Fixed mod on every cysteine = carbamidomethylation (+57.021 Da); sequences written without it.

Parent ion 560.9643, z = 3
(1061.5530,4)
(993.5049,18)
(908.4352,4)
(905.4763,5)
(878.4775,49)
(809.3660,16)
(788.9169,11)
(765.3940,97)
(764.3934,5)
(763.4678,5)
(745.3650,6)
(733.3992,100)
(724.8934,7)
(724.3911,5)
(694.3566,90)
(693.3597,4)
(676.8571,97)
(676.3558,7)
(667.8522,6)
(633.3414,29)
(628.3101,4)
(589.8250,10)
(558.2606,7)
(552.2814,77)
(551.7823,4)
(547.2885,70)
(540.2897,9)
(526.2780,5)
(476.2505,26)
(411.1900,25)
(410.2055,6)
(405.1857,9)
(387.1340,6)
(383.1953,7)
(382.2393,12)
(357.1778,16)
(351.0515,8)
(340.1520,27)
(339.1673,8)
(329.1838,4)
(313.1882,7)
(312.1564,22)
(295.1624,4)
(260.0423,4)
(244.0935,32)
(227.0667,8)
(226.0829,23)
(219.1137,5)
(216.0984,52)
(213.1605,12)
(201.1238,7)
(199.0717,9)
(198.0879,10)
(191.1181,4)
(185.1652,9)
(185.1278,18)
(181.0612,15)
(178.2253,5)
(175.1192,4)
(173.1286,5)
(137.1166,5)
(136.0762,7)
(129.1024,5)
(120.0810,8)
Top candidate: SQISSVNSDVEALR[+10.0083]R[+10.0083] (prob. 0.99)
Mods: a heavy SILAC label on R14 and a heavy SILAC label on R15 | Elemental formula: C55[13C]12H117N15[15N]8O26 | Precursor error: +0.3 ppm | Share of listed intensity explained: 34% | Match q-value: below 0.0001 | Protein match: Myosin phosphatase Rho-interacting protein (MPRIP, Q6WCQ1) | Location: 793-807 | Residues whose order the peaks leave open: S1-Q2, N7-D9, V10-R14
Fragment assignments:
m/z 733.40: y13^2
m/z 676.86: y12^2
m/z 216.10: b2
m/z 633.34: y11^2
m/z 312.16: b3-17
m/z 185.13: y1
m/z 382.24: y6^2
m/z 788.92: y14-17^2
m/z 198.09: b2-18
m/z 589.83: y10^2
m/z 540.29: y9^2
m/z 199.07: b2-17
m/z 724.89: y13-18^2 M+1
m/z 667.85: y12-18^2
m/z 724.39: y13-18^2
m/z 763.47: y6
m/z 329.18: b3

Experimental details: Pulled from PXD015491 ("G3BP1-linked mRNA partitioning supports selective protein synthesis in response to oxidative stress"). Sample organism: Homo sapiens. Conditions of this sample: strain: PC-3; material: cells; extract: streptavidin pull-down of APEX-biotinylated proteins; silac mix: light empty-vector APEX control and heavy APEX-G3BP1. The proteins underwent trypsin digestion. Spectra from Orbitrap Fusion Lumos, fragmentation method HCD.